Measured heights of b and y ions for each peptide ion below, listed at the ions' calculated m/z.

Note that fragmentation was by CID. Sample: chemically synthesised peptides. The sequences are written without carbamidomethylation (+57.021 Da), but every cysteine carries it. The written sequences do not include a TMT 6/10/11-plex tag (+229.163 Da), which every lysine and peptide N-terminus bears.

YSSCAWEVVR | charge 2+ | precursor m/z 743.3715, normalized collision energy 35
274.187:3 [y2]
344.692:3 [y5²⁺]
373.256:42 [y3]
393.234:36 [b1]
480.266:17 [b2]
502.298:10 [y4]
547.258:2 [y9²⁺]
567.298:9 [b3]
688.378:17 [y5]
727.328:39 [b4]
759.415:16 [y6]
798.365:79 [b5]
919.445:17 [y7]
984.445:38 [b6]
1006.477:33 [y8]
1093.510:91 [y9]
1113.487:100 [b7]
1212.556:49 [b8]
1311.624:56 [b9]

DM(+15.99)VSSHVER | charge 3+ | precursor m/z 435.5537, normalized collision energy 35
175.119:33 [y1]
270.648:56 [y4²⁺]
304.162:33 [y2]
314.164:33 [y5²⁺]
345.197:33 [b1]
357.680:44 [y6²⁺]
403.230:100 [y3]
451.716:33 [b6²⁺]
480.732:22 [y8²⁺]
492.233:56 [b2]
501.250:22 [b7²⁺]
540.289:44 [y4]
565.771:22 [b8²⁺]
591.301:33 [b3]
627.321:56 [y5]
678.333:22 [b4]
714.353:33 [y6]
765.365:22 [b5]

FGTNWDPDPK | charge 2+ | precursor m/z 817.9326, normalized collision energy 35
376.276:5 [y1]
377.239:1 [b1]
473.328:100 [y2]
535.308:1 [b3]
649.351:3 [b4]
685.408:29 [y4]
800.435:2 [y5]
835.430:3 [b5]
950.457:69 [b6]
1162.537:93 [b8]
1258.627:1 [y9]

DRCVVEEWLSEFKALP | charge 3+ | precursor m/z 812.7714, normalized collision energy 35
494.758:25 [b6²⁺]
559.279:50 [b7²⁺]
652.319:100 [b8²⁺]
708.861:100 [b9²⁺]
752.377:50 [b10²⁺]
816.898:25 [b11²⁺]
890.432:50 [b12²⁺]
1020.593:50 [y7]
1069.061:25 [b13²⁺]
1104.580:100 [b14²⁺]
1133.677:50 [y8]
1161.122:100 [b15²⁺]

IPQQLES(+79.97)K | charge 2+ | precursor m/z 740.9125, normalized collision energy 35
343.254:100 [b1]
376.276:32 [y1]
440.307:2 [b2]
521.263:47 [y6²⁺]
543.274:10 [y2]
568.366:10 [b3]
569.789:15 [y7²⁺]
672.317:2 [y3]
696.424:13 [b4]
785.401:4 [y4]
809.508:8 [b5]
938.551:22 [b6]
1041.518:59 [y6]
1105.549:2 [b7]
1138.571:88 [y7]

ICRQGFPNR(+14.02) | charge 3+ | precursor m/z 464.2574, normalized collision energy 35
189.135:34 [y1]
200.619:8 [y3²⁺]
274.153:3 [y4²⁺]
303.178:6 [y2]
330.197:69 [b3²⁺]
343.254:16 [b1]
366.693:2 [y6²⁺]
394.226:12 [b4²⁺]
400.230:100 [y3]
422.737:19 [b5²⁺]
444.744:20 [y7²⁺]
496.271:56 [b6²⁺]
503.285:17 [b2]
524.759:19 [y8²⁺]
544.797:14 [b7²⁺]
547.299:14 [y4]
601.819:84 [b8²⁺]
604.320:40 [y5]
659.386:21 [b3]
732.379:26 [y6]
844.466:1 [b5]
991.534:3 [b6]
1048.510:2 [y8]